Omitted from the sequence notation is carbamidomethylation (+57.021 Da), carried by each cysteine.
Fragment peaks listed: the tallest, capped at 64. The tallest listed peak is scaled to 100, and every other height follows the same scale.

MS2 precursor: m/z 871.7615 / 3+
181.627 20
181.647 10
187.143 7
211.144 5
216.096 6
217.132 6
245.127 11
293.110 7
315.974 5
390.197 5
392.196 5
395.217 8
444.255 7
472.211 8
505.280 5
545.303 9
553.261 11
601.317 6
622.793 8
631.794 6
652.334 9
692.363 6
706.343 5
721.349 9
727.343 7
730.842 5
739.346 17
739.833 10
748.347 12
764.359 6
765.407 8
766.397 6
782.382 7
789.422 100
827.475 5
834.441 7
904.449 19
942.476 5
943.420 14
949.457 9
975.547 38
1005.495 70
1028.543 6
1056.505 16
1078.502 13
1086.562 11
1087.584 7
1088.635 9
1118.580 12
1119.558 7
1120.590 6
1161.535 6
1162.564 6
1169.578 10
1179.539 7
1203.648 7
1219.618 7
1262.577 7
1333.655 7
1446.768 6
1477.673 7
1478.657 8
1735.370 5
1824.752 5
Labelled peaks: 444.26 (y4), 545.30 (y5), 692.36 (y6), 789.42 (y7), 395.22 (y7^2), 904.45 (y8), 1005.50 (y9), 1118.58 (y10), 1219.62 (y11), 1333.66 (y12), 245.13 (b2), 392.20 (b3), 505.28 (b4), 721.35 (b6), 834.44 (b7), 949.46 (b8), 1078.50 (b9), 1179.54 (b10), 601.32 (y11-H2O^2), 1161.54 (b10-H2O), 1262.58 (b11-H2O), 1477.67 (b13-H2O), 1478.66 (b13-NH3), 217.13 (a2), 216.10 (internal TN)
Match: FPFLTDIDETTNTITDPFTTAPR
Estimated probability: 98%
Calculated monoisotopic mass: 2612.2646 Da
Error: -0.7 ppm
Matched intensity: 51%
Cleavages seen: 17 of 22
Protein: Activator of SKN7 protein 10 (ASK10, P48361)
Position in protein: 158-180
Organism: Saccharomyces cerevisiae
Observed mass: 2612.263 Da
Order taken from the database: F1-P2, T5-D6, T20-R23

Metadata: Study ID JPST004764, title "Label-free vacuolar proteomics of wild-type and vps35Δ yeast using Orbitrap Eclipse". The material is from Saccharomyces cerevisiae. The study asks which proteins, especially retromer cargoes, accumulate in the vacuole when the retromer subunit Vps35 is missing. Vacuoles were isolated from wild-type and vps35 deletion budding yeast grown to stationary phase and compared by label-free proteomics. Sample details: strain: BY4741; material: isolated vacuoles; genotype: vps35 deletion; time: stationary phase. For digestion, trypsin was used. These are HCD spectra acquired on Orbitrap Eclipse.